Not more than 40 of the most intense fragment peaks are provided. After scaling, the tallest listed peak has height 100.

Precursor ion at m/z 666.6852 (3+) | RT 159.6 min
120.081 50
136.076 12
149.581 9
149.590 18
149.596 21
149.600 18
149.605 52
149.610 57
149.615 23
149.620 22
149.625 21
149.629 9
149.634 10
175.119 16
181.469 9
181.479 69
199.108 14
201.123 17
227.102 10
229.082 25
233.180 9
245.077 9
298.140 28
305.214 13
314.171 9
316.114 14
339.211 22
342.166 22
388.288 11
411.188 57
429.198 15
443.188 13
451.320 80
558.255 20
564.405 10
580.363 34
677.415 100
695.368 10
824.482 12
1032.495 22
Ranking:
1. [Acetyl]-ADLSFIEDAVAFPEK[TMTpro]: 99%
Theoretical neutral mass: 1997.0318 Da
Precursor mass error: +1.0 ppm
Bonds covered: 7 of 14
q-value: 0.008
Protein match: Carbonic anhydrase-related protein (Ca8, P28651)
Position in protein: 2-16
Protein's organism: Mus musculus
Neutral mass: 1997.034 Da
Residues the ladder does not order: A1-D2, F5-A11
Assignments: y1 (451.32) | y2 (580.36) | y3 (677.42) | y3(2+) (339.21) | y4 (824.48) | b2 (229.08) | b3 (342.17) | b4 (429.20) | b4-H2O (411.19) | b5-H2O (558.26) | a3 (314.17) | internal-PE-CO (199.11) | internal-LS (201.12) | internal-PE (227.10) | internal-ED (245.08) | internal-EDA (316.11) | imm(F) (120.08) | whole tag (305.21)

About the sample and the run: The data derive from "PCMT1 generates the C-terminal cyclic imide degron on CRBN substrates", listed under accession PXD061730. Organisms in this study: Homo sapiens and Mus musculus. The sample: run type: fraction series; material: hippocampus; tmt channels: wild type and Crbn knockout mice (4 each); fraction: 4. Proteolysis was carried out with trypsin. The instrument in this experiment was Orbitrap Eclipse; ions were fragmented by HCD.